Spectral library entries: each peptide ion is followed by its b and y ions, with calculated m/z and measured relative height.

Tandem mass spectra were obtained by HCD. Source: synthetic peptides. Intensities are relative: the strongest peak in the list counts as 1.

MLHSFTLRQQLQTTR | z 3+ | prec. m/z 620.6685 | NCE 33
```
175.12	0.07 y1+
245.13	0.03 b2+
377.21	0.02 y3+
382.19	0.15 b3+
469.22	0.02 b4+
505.27	0.03 y4+
515.79	0.01 y8++
572.33	0.03 y9++
618.36	0.02 y5+
622.86	0.10 y10++
696.39	0.30 y11++
739.91	1.00 y12++
746.42	0.02 y6+
808.44	0.43 y13++
864.98	0.07 y14++
874.47	0.03 y7+
```

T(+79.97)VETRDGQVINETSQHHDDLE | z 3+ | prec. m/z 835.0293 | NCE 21
```
261.14	0.36 y2+
484.20	0.36 b8++
533.73	0.82 b9++
628.26	0.27 y5+
647.30	0.36 b11++
662.77	0.91 y11++
711.82	0.82 b12++
719.32	0.73 y12++
762.34	0.45 b13++
765.32	0.73 y6+
768.85	0.55 y13++
782.31	0.73 b6+
861.39	1.00 y15++
967.39	0.45 b8+
980.41	0.73 y8+
996.95	0.36 y17++
1064.46	0.36 b18++
1066.46	0.82 b9+
1081.45	0.64 y9+
1121.97	0.73 b19++
1178.51	0.27 b20++
1179.54	0.45 b10+
1210.50	0.36 y10+
1324.54	0.91 y11+
```

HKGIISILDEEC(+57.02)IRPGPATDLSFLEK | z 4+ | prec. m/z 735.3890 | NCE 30
```
147.11	0.18 y1+
266.16	0.08 b2+
276.16	0.10 y2+
318.70	0.05 b6++
375.24	0.22 b7++
389.24	0.10 y3+
431.78	0.02 b8++
436.27	0.10 b4+
489.29	0.38 b9++
536.31	0.05 y4+
549.35	0.20 b5+
553.81	0.08 b10++
623.34	0.12 y5+
636.38	0.30 b6+
637.83	0.05 y12++
698.35	0.08 b12++
715.89	0.25 y13++
749.47	0.58 b7+
772.43	0.25 y14++
851.45	0.10 y7+
852.44	0.60 y15++
862.55	0.10 b8+
909.98	0.05 b16++
916.96	0.48 y16++
952.50	0.15 y8+
958.51	0.05 b17++
981.49	0.50 y17++
1039.00	1.00 y18++
1095.54	0.43 y19++
1274.66	0.08 y12+
```

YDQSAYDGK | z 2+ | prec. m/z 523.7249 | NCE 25
```
147.11	0.02 y1+
204.13	0.25 y2+
279.10	0.70 b2+
319.16	0.18 y3+
384.68	0.28 y7++
407.16	0.24 b3+
442.19	0.03 y8++
482.22	0.26 y4+
494.19	0.10 b4+
553.26	0.35 y5+
565.23	0.07 b5+
640.29	1.00 y6+
728.29	0.03 b6+
768.35	0.92 y7+
843.32	0.06 b7+
883.38	0.84 y8+
```